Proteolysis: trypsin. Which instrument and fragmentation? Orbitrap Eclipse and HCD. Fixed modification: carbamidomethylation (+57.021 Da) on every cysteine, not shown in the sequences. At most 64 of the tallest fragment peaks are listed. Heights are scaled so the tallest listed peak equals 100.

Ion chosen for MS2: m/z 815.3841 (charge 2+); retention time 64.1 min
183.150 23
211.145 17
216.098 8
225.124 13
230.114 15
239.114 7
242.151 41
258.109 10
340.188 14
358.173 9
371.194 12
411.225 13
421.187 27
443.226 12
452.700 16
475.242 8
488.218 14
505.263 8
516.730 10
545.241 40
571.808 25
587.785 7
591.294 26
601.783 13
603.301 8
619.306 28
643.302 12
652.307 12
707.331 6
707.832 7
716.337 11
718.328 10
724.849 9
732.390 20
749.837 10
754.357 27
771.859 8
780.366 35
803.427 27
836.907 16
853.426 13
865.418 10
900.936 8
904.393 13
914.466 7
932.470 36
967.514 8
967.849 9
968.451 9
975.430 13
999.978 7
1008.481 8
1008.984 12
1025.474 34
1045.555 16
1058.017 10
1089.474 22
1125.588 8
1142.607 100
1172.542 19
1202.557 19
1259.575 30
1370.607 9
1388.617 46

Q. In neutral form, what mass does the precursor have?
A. 1628.754 Da, where the mass equals 2 times (m/z − 1.00728).

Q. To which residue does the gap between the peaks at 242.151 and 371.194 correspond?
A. Observed difference: 129.043. Matching residue: glutamate (E). Residue mass: 129.043.

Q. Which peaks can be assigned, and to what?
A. 421.187 (y3), 591.294 (y5), 754.357 (y6), 853.426 (y7), 968.451 (y8), 1025.474 (y9), 1172.542 (y10), 1259.575 (y11), 1388.617 (y12), 242.151 (b2), 371.194 (b3), 1370.607 (y12-H2O), 749.837 (y13-H2O²⁺), 225.124 (b2-NH3)

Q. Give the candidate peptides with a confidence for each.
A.
  IQESFGDVYGICNK 0.99
Likely co-fragmented peptide: HTHVQDGEAGGITQQIGATNVPLEAINEQTK/4 at m/z 814.91, with 239.114 (b2), 475.242 (b4), 505.263 (y4), 603.301 (b5), 619.306 (y5), 718.328 (b6), 732.390 (y6), 803.427 (y7), 904.393 (b8), 932.470 (y8), 975.430 (b9), 1045.555 (y9), 1089.474 (b11), 1142.607 (y10), 1202.557 (b12)